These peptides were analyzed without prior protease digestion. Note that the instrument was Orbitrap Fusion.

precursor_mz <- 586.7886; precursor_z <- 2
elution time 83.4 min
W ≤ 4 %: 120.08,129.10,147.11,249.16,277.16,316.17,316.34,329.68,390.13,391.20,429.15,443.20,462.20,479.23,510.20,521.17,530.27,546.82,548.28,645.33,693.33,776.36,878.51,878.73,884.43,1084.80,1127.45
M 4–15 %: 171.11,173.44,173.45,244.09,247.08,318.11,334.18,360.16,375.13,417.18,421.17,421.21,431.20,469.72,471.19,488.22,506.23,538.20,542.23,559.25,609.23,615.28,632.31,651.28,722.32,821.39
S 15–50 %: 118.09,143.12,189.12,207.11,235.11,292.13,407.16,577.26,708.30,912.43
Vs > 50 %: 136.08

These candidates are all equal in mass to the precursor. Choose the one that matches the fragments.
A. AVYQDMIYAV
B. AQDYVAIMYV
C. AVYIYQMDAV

Candidate A.

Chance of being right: 99%
Labelled peaks: 118.09 [y1], 189.12 [y2], 171.11 [b2], 334.18 [b3], 577.26 [b5], 708.30 [b6], 821.39 [b7], 693.33 [y6-H2O], 316.17 [b3-H2O], 559.25 [b5-H2O], 143.12 [a2], 207.11 [internal YA-CO], 235.11 [internal YA], 244.09 [internal QD], 247.08 [internal DM], 249.16 [internal IY-CO], 277.16 [internal IY], 292.13 [internal YQ], 360.16 [internal DMI], 375.13 [internal QDM], 391.20 [internal VYQ], 407.16 [internal YQD], 479.23 [internal MIYA], 488.22 [internal QDMI], 506.23 [internal VYQD], 538.20 [internal YQDM], 136.08 [Y immonium]